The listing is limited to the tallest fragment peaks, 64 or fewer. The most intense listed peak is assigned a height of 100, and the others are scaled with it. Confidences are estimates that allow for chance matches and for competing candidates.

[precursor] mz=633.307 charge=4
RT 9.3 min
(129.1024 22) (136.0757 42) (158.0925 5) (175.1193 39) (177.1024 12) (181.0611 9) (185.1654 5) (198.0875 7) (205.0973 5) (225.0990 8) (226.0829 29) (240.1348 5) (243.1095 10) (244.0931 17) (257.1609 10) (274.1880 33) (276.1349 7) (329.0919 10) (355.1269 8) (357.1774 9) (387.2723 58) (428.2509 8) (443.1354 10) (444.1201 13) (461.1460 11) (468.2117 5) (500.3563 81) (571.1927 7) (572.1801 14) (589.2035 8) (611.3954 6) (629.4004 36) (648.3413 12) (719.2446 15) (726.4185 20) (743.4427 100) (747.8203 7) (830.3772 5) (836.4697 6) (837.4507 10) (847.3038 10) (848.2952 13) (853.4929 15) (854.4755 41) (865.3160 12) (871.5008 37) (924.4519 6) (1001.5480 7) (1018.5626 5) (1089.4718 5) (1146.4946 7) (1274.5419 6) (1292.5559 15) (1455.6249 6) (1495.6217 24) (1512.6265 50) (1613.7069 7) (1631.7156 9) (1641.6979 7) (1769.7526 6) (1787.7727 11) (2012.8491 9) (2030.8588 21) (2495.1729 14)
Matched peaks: 136.0757 (imm. Y) | 158.0925 (y_1-17) | 175.1193 (y_1) | 177.1024 (int(GF-28)) | 205.0973 (int(GF)) | 225.0990 (b_2-18) | 226.0829 (b_2-17) | 243.1095 (b_2) | 244.0931 (int(DQ)) | 257.1609 (y_2-17) | 274.1880 (y_2) | 276.1349 (int(QF)) | 329.0919 (b_3-17) | 357.1774 (int(NEL)) | 387.2723 (y_3) | 428.2509 (int(EKLG)) | 443.1354 (b_4-18) | 444.1201 (b_4-17) | 461.1460 (b_4) | 500.3563 (y_4) | 571.1927 (b_5-18) | 572.1801 (b_5-17) | 589.2035 (b_5) | 629.4004 (y_5) | 719.2446 (b_6-17) | 726.4185 (y_6-17) | 743.4427 (y_6) | 747.8203 (b_13-18^2+) | 847.3038 (b_7-18) | 848.2952 (b_7-17) | 853.4929 (y_7-18) | 854.4755 (y_7-17) | 865.3160 (b_7) | 871.5008 (y_7) | 1001.5480 (y_8-17) | 1018.5626 (y_8) | 1089.4718 (b_9-17) | 1146.4946 (b_10-17) | 1274.5419 (b_11-18) | 1292.5559 (b_11) | 1455.6249 (b_12) | 1495.6217 (b_13-17) | 1641.6979 (b_14-18) | 1769.7526 (b_15-18) | 1787.7727 (b_15) | 2012.8491 (b_17-18) | 2030.8588 (b_17)
Peptide: QNCDQFEKLGEYGFQNELIVR
Match probability: 0.99
PTMs: none | Bonds covered: 14 of 20 | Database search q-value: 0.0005

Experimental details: Digestion was done with trypsin. These spectra were measured on Q Exactive.